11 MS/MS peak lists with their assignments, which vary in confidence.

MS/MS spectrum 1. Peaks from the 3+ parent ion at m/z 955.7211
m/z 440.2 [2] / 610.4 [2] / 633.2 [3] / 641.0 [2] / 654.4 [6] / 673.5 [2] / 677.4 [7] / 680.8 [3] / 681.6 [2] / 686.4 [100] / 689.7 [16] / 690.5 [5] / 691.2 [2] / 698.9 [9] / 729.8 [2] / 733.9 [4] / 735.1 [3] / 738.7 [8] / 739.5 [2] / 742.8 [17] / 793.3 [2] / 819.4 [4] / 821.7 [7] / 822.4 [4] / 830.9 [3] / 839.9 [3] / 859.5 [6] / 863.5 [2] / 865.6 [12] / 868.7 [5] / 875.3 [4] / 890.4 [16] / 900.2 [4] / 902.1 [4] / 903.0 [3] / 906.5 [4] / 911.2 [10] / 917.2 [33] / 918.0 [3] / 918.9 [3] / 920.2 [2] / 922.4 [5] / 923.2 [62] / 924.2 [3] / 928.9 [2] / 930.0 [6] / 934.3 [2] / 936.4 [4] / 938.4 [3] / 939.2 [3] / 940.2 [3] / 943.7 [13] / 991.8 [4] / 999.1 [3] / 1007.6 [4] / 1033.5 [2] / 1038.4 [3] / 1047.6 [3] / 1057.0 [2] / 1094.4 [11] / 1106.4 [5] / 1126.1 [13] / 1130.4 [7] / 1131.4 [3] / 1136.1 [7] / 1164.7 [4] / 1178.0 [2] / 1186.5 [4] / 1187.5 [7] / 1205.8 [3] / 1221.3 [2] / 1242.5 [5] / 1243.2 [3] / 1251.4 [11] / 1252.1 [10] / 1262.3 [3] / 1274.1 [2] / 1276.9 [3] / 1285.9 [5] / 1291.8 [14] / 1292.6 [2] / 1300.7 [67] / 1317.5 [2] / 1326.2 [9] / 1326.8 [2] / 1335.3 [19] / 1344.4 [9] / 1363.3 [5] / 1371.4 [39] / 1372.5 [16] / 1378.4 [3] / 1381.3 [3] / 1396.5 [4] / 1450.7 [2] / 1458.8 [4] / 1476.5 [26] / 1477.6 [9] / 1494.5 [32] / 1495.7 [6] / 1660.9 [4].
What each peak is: y13^2 at 686.4; b24^2 at 1300.7; precursor-H3PO4^3 at 923.2; y13 at 1371.4; b17^2 at 917.2; b13 at 1494.5; b13-H2O at 1476.5; b25-H2O^2 at 1335.3; y14^2 at 742.8; y13 13C at 1372.5; b24-H2O^2 at 1291.8; y17^2 at 865.6; b23^2 or b24-H3PO4^2 at 1251.4; b13-H2O 13C at 1477.6; b25^2 at 1344.4; b13-H3PO4^2 at 698.9; y11 at 1187.5; y10 at 1130.4; y18^2 at 930.0; b22^2 at 1186.5; y22^2 at 1164.7; b16-H3PO4^2 at 819.4; y8 at 936.4; y10 13C at 1131.4; b15^2 at 839.9; b9-H3PO4 at 1038.4; y15^2 at 793.3; b7 at 920.2; y9 at 1033.5
Match: SRT[+79.9663]LS[+79.9663]QSSESGTLPSGPPGHTM[+15.9949]EVSC[+57.0215]
P(correct): 20%
Close rivals: S[+79.9663]RTLS[+79.9663]QSSESGTLPSGPPGHTM[+15.9949]EVSC[+57.0215] (prob. 20%); SRTLS[+79.9663]QS[+79.9663]SESGTLPSGPPGHTM[+15.9949]EVSC[+57.0215] (prob. 20%); SRT[+79.9663]LSQS[+79.9663]SESGTLPSGPPGHTM[+15.9949]EVSC[+57.0215] (prob. 10%)
Neutral mass: 2864.141 Da

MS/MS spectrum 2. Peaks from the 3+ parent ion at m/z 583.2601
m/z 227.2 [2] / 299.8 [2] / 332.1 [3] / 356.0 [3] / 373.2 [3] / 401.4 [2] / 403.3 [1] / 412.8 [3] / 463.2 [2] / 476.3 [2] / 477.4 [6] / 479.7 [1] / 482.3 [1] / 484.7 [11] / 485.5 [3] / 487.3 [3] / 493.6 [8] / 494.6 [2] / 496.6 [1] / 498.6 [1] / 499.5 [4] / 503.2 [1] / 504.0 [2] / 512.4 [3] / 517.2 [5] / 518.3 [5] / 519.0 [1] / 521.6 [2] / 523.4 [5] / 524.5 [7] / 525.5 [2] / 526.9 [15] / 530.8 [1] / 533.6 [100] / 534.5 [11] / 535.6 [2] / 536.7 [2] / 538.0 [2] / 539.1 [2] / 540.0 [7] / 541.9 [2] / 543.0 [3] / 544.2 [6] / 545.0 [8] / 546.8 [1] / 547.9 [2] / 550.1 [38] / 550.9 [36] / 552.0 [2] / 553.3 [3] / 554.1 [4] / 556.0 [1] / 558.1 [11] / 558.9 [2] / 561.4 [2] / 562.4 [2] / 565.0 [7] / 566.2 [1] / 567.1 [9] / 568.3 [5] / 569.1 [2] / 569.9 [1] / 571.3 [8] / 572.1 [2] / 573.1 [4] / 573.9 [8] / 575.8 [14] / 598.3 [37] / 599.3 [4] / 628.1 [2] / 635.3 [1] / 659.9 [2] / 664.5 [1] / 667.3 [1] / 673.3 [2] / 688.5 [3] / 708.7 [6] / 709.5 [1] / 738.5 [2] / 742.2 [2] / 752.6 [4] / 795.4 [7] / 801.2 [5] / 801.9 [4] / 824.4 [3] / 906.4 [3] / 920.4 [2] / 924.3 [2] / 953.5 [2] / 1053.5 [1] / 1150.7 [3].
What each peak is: precursor-H3PO4^3 at 550.1; b5 at 598.3; y11-H3PO4^2 or y10^2 at 526.9; y11^2 at 575.8; y11-H2O^2 or y11-NH3^2 at 567.1; y6 at 571.3; y8 at 795.4; b8^2 at 477.4; b15-H3PO4^2 at 752.6; b5 13C at 599.3; b3 at 373.2; y6-H2O at 553.3; b7 at 824.4; y11 at 1150.7; y3 at 332.1; b13-H3PO4^2 at 659.9; y9 at 924.3
Match: RSEPQPEEGS[+79.9663]PAAGQK
P(correct): 99%
Close rivals: -
Chemical formula: C68H111N22O30P
Theoretical neutral mass: 1746.7574 Da
Bond coverage: 6 of 15
Taxon: Mus musculus
Neutral mass: 1746.758 Da

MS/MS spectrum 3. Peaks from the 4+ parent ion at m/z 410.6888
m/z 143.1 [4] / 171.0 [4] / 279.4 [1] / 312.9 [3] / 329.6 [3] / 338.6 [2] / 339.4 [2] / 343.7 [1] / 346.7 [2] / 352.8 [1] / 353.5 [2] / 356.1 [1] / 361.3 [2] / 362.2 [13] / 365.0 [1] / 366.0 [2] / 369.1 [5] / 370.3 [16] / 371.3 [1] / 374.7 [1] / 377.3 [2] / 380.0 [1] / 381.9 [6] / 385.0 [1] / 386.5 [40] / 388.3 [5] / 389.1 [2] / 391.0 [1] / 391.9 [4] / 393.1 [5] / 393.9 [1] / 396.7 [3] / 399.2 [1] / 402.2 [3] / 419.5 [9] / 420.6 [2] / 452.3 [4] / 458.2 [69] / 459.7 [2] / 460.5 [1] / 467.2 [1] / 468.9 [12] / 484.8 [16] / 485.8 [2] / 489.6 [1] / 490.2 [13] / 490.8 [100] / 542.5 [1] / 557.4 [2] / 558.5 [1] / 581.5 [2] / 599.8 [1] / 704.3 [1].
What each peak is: y11^3 at 490.8; y11-H3PO4^3 at 458.2; precursor-H3PO4^4 at 386.5; y6-H3PO4^2 or b9-H2O^3 at 370.3; y11-H2O^3 at 484.8; y8^3 at 362.2; y7^2 at 468.9; y6^2 at 419.5; b2 at 171.0; a2 at 143.1; y10^3 at 452.3; b7^2 at 402.2; y7^3 at 312.9
Match: GLDRDFVS[+79.9663]RDHSR
P(correct): 65%
Close rivals: GLDRDFVSRDHS[+79.9663]R (prob. 30%)
Taxon: Mus musculus
Neutral mass: 1638.726 Da

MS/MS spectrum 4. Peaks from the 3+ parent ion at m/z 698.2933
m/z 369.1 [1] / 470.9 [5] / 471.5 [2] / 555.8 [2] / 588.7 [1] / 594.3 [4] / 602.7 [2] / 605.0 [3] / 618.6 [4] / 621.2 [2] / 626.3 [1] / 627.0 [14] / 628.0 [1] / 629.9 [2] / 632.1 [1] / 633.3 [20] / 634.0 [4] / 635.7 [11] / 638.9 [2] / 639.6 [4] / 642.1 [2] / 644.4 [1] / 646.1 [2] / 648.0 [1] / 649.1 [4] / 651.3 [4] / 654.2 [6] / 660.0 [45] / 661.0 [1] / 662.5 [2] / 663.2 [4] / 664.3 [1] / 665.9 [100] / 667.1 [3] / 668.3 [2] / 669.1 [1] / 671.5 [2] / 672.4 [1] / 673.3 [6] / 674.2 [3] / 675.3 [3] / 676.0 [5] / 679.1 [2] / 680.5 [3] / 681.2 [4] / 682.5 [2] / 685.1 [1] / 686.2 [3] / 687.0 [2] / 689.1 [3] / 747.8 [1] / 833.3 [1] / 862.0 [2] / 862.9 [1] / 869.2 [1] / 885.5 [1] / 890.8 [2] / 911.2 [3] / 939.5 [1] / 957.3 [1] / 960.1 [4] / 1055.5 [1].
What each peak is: precursor-H3PO4^3 at 665.9; y15^3 at 627.0; y8^2 at 470.9; b11-H3PO4^2 at 634.0; b16^2 at 960.1; y10^2 at 605.0; y10-H3PO4^2 at 555.8
Match: SQGC[+57.0215]S[+79.9663]RETS[+79.9663]PNRIGLDR
P(correct): 50%
Close rivals: S[+79.9663]QGC[+57.0215]SRETS[+79.9663]PNRIGLDR (prob. 35%); SQGC[+57.0215]S[+79.9663]RET[+79.9663]SPNRIGLDR (prob. 5%)
Taxon: Mus musculus
Neutral mass: 2091.858 Da

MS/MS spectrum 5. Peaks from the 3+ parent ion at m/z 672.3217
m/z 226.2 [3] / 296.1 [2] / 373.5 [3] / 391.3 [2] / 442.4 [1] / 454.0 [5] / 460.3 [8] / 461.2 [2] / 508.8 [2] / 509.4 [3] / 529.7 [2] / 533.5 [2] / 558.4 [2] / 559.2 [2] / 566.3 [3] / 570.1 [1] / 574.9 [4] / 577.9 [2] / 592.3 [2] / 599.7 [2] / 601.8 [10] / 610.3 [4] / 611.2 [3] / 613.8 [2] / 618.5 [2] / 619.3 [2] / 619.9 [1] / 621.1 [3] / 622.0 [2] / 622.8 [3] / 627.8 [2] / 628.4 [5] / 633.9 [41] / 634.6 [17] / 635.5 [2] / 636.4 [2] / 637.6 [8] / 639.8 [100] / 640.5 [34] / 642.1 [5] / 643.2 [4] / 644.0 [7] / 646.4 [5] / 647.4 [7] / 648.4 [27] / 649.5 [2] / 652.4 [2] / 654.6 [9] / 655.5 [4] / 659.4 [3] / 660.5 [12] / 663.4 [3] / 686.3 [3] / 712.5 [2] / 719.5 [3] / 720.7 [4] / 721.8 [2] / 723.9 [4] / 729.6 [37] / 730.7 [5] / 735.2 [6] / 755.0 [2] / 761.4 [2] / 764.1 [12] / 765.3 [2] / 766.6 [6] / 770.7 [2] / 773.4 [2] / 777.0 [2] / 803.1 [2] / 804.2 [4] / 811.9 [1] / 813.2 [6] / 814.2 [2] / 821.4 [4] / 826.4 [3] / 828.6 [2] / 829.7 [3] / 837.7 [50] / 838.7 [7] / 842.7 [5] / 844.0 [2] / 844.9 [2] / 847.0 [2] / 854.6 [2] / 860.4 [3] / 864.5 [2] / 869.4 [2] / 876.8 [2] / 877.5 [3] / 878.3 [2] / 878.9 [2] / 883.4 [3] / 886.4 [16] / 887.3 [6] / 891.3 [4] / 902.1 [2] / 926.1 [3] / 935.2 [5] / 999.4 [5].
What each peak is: precursor-H3PO4^3 at 639.8; y15-H3PO4^2 at 837.7; y16^3 at 633.9; y13^2 or b13-H3PO4^2 at 729.6; y6 at 634.6; y15^2 at 886.4; y14-H3PO4^2 at 764.1; y4 at 460.3; b8 at 999.4; b15-H3PO4^2 at 829.7; y8 at 860.4; y6 13C at 635.5; y4 13C at 461.2
Match: DKFS[+79.9663]PTQDRPESSTVLK
P(correct): 95%
Close rivals: -
Chemical formula: C83H136N23O33P
Theoretical neutral mass: 2013.9409 Da
Bond coverage: 6 of 16
Taxon: Mus musculus
Neutral mass: 2013.943 Da

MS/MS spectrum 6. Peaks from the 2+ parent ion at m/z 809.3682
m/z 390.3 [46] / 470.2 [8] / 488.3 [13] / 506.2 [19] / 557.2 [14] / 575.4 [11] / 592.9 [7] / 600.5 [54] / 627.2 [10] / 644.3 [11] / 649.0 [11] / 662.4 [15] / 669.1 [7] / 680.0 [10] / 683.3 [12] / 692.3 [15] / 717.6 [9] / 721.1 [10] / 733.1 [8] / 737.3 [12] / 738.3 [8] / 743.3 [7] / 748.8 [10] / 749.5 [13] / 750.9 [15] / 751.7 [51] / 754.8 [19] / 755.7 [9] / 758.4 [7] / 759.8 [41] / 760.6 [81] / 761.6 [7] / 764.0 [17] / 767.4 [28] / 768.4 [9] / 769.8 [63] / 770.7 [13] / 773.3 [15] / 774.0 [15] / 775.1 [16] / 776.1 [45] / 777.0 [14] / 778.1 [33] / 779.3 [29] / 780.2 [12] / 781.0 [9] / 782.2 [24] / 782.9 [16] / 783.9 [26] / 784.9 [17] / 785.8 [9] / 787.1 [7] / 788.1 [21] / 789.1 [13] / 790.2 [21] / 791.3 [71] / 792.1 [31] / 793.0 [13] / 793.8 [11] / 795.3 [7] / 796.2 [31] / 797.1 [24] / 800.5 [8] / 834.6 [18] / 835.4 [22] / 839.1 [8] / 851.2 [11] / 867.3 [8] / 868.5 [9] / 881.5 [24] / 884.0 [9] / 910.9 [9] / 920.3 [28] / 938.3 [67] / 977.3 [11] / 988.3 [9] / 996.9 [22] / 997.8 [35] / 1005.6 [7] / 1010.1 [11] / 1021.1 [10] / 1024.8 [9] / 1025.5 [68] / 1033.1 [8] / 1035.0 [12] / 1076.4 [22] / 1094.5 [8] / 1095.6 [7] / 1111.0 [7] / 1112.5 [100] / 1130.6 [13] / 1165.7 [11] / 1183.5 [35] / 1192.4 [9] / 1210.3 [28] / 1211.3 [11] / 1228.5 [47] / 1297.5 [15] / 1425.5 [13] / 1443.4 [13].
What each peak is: y10 at 1112.5; precursor-H3PO4^2 at 760.6; y9 at 1025.5; y8 at 938.3; y5 at 600.5; b12 at 1228.5; y3 at 390.3; y11 at 1183.5; y6 at 767.4; y7 at 881.5; b5 at 506.2; b7-H2O at 662.4; b5-H2O at 488.3; b12-H3PO4 at 1130.6; b8 at 737.3; y12^2 at 649.0; b6-H2O at 575.4; y6 13C at 768.4; y8^2 at 470.2; precursor-H2O^2 at 800.5; y10-H2O at 1094.5
Match: SFSLASSGNS[+79.9663]PISQR
P(correct): 99%
Close rivals: -
Chemical formula: C64H105N20O27P
Theoretical neutral mass: 1616.7196 Da
Bond coverage: 9 of 14
Taxon: Mus musculus
Neutral mass: 1616.722 Da

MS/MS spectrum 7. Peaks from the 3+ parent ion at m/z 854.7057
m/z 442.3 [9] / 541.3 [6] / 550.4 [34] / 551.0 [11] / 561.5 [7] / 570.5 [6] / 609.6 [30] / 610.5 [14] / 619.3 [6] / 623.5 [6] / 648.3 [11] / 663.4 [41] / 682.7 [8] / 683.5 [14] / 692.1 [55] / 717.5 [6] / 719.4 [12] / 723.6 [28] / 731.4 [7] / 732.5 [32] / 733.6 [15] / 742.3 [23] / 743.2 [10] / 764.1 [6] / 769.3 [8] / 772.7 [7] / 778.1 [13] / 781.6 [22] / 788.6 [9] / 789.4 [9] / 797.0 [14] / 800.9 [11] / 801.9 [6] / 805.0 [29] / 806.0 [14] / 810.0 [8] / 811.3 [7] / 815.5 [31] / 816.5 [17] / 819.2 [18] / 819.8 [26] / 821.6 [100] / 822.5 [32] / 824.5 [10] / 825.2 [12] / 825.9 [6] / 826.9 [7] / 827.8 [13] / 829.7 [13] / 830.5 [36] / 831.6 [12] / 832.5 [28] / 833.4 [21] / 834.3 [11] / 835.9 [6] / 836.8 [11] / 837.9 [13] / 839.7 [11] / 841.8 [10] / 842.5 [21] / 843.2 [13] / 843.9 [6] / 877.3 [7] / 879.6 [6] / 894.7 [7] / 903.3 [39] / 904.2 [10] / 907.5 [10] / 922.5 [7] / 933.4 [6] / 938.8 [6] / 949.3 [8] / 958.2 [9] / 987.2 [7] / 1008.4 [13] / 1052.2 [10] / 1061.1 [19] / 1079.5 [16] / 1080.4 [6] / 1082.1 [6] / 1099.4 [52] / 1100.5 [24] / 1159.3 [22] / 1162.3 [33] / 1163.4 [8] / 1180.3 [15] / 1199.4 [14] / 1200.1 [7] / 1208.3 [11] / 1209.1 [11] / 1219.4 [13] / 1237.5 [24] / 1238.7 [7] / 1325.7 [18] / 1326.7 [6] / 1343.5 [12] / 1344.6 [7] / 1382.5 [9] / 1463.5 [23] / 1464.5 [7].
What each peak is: y13^2 at 692.1; y10 at 1099.4; y12^2 at 663.4; y8 at 903.3; b17^2 at 830.5; y10^2 or b7-H3PO4 at 550.4; b15^2 at 732.5; y7 at 832.5; y10 13C at 1100.5; b15 at 1463.5; y14^2 at 742.3; b23^2 or b24-H3PO4^2 at 1159.3; b17-H3PO4^2 at 781.6; y16^2 at 842.5; b21^2 at 1061.1; y12 at 1325.7; b11 at 1079.5; b12 at 1180.3; b15-H3PO4^2 or y13-NH3^2 at 683.5; b10 at 1008.4; y15^2 at 778.1; b8 at 719.4; b7 at 648.3; y8 13C at 904.2; b19-H2O^2 at 907.5; y4 at 442.3; y13 at 1382.5; y18^2 at 958.2; y6 at 731.4; b15 13C at 1464.5; y17^2 at 922.5; b13-H3PO4^2 at 570.5; b11 13C at 1080.4; y12 13C at 1326.7
Match: AHSS[+79.9663]GGAAC[+57.0215]EATGPEPVATC[+57.0215]EPVVK
P(correct): 50%
Close rivals: AHS[+79.9663]SGGAAC[+57.0215]EATGPEPVATC[+57.0215]EPVVK (prob. 50%)
Taxon: Mus musculus
Neutral mass: 2561.095 Da

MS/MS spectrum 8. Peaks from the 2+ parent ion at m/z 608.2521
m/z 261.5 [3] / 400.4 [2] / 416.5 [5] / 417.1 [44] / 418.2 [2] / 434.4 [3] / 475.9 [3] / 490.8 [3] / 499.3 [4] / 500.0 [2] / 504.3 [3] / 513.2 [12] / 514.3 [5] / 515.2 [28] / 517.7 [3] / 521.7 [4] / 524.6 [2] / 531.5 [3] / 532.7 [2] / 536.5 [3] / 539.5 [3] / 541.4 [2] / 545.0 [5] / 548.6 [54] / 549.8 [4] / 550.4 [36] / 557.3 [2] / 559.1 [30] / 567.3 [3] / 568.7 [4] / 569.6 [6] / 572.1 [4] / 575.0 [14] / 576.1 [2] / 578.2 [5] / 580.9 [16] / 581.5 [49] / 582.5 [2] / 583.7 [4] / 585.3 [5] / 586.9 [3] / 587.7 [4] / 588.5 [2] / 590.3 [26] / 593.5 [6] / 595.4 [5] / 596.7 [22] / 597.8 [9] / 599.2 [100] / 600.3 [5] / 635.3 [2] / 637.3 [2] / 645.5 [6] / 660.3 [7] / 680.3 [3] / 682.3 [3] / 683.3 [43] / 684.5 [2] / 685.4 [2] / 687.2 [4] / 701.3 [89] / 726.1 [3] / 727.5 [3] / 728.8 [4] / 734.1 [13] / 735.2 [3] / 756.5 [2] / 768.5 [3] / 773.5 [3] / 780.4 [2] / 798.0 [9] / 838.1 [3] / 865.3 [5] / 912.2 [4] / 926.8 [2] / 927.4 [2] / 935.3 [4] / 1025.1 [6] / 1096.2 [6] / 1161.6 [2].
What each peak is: precursor-H2O^2 at 599.2; y7 at 701.3; b4-H3PO4 at 417.1; b6 at 683.3; precursor-H3PO4^2 at 559.1; b4 or y5-H2O at 515.2; b7 at 798.0; b10 at 1096.2; b6-H3PO4 at 585.3; b8 at 912.2; b9-H3PO4 at 927.4; b6 13C at 684.5
Match: M[+15.9949]SS[+79.9663]LPADNLAT
P(correct): 60%
Close rivals: M[+15.9949]S[+79.9663]SLPADNLAT (prob. 35%)
Taxon: Mus musculus
Neutral mass: 1214.490 Da

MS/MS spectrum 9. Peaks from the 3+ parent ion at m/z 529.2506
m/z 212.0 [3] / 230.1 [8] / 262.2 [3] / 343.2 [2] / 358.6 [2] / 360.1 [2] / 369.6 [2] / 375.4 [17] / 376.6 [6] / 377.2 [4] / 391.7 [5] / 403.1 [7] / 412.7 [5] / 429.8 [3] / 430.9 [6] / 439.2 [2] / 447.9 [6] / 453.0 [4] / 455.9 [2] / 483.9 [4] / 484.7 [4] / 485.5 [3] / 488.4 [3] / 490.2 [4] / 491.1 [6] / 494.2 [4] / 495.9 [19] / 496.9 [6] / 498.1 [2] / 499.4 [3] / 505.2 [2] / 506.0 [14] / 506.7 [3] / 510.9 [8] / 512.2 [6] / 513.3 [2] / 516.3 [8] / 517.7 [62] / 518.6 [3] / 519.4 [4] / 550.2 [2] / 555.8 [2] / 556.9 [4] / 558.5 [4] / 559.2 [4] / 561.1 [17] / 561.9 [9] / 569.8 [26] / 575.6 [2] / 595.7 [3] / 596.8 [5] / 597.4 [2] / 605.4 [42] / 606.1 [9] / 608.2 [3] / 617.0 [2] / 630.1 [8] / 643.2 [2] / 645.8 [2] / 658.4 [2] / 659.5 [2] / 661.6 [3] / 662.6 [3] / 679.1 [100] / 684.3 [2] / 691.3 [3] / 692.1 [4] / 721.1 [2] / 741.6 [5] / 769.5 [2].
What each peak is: y11^2 at 679.1; y10^2 at 605.4; y9^2 at 569.8; y9-NH3^2 or y9-H2O^2 at 561.1; y8^2 at 506.0; y6-H3PO4 at 684.3
Match: DNFAQDLGT[+79.9663]LRQK
P(correct): 99%
Close rivals: -
Chemical formula: C64H105N20O25P
Theoretical neutral mass: 1584.7297 Da
Bond coverage: 4 of 12
Taxon: Mus musculus
Neutral mass: 1584.730 Da

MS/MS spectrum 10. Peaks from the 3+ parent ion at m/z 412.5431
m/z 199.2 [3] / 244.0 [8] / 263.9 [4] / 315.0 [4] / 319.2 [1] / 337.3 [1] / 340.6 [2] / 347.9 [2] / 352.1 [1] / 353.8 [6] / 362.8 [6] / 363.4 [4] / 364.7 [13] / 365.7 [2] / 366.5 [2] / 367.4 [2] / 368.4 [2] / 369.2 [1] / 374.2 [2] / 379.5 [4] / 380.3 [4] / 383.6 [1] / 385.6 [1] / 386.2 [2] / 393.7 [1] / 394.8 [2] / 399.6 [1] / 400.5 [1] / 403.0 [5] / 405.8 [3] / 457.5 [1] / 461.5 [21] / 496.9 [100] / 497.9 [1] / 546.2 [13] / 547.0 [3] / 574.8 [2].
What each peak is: y9^2 at 496.9; y8^2 at 461.5; y10^2 at 546.2; y10^3 at 364.7; b3 at 244.0; y7-H3PO4^2 at 362.8; y5-H3PO4^2 at 263.9; b4 at 315.0
Match: SGVAVPTS[+79.9663]PKGR
P(correct): 95%
Close rivals: -
Chemical formula: C49H87N16O19P
Theoretical neutral mass: 1234.6071 Da
Bond coverage: 3 of 11
Taxon: Mus musculus
Neutral mass: 1234.607 Da

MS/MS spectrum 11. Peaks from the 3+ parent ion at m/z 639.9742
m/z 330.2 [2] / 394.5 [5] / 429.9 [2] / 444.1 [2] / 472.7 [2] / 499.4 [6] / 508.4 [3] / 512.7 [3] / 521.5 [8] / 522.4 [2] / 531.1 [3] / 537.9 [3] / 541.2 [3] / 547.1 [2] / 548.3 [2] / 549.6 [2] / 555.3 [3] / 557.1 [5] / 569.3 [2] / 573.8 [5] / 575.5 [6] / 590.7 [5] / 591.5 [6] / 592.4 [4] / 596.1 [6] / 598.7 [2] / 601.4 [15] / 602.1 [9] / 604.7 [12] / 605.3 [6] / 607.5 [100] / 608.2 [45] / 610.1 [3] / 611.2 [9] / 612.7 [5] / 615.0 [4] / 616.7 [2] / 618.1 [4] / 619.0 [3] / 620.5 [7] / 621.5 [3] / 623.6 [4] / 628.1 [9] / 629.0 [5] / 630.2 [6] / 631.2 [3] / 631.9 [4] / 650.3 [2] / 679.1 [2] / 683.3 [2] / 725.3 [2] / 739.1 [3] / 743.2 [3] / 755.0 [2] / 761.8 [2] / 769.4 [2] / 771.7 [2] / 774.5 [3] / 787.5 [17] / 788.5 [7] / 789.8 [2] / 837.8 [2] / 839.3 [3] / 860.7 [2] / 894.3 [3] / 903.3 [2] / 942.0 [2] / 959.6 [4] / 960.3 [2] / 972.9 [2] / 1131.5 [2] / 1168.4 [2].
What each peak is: precursor-H3PO4^3 at 607.5; y8 at 787.5; b5-NH3 or y13-H2O^2 at 628.1; y8 13C at 788.5; y6 at 591.5; b4-NH3 at 541.2; b6 at 774.5; b10 at 1131.5; y9^2 at 429.9
Match: RSS[+79.9663]FSEGQTAPVASGTKK
P(correct): 30%
Close rivals: RSSFS[+79.9663]EGQTAPVASGTKK (prob. 30%); RS[+79.9663]SFSEGQTAPVASGTKK (prob. 25%); RSSFSEGQT[+79.9663]APVASGTKK (prob. 15%)
Taxon: Mus musculus
Neutral mass: 1916.901 Da

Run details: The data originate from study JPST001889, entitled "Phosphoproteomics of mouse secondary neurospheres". The sample was sourced from Mus musculus. The study asks whether chitinase-like protein 3 (CHIL3), secreted by endothelial colony-forming cells, acts as a niche factor for neural stem cells. Mouse secondary neurospheres were cultured with recombinant CHIL3 or with control medium plus FGF-2 and EGF for 3 or 7 days, and their phosphoproteomes were compared by label-free nanoLC-MS/MS. Proteins extracted from secondary neurospheres, digested, phosphopeptides enriched by HAMMOC (hydroxy acid-modified metal oxide chromatography), label-free nanoLC-MS/MS on LTQ Orbitrap, Mascot search, phosphopeptide peak areas clustered. Cleaved with trypsin. MS/MS acquired on LTQ Orbitrap. Fragment m/z values are accurate only to about 0.5.